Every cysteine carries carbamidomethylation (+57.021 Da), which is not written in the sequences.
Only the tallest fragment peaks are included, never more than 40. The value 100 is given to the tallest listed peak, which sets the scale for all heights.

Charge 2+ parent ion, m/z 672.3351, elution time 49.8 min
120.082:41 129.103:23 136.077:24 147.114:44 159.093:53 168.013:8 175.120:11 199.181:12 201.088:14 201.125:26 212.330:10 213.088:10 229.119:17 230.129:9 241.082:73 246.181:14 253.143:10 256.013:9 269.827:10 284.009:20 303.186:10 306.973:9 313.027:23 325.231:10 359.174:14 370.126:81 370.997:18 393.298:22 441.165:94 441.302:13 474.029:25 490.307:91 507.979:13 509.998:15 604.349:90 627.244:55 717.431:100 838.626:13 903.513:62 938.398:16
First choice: (-17.03)-QEEAWINPFVK [0.99]
Modified residues: cyclisation to pyroglutamate on the N-terminus
Molecular formula: C64H90N14O18
Monoisotopic mass: 1342.6558 Da
Precursor mass error: -0.1 ppm
From protein: Trinucleotide repeat-containing gene 6A protein (TNRC6A, Q8NDV7)
Residues: 1196-1206
Protein's organism: Homo sapiens
Precursor neutral mass: 1342.656 Da
Residues whose order the peaks leave open: Q1-E2, P8-F9
Fragment assignments: 717.431: y6; 441.165: b4; 490.307: y4; 604.349: y5; 370.126: b3; 241.082: b2; 903.513: y7; 627.244: b5; 159.093: imm W; 147.114: y1; 120.082: imm F; 129.103: y1-18; 201.088: int(EA); 246.181: y2; 359.174: int(NPF); 213.088: a2

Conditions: The specimen is from Homo sapiens. The proteins underwent trypsin digestion. Fragmentation mode: HCD.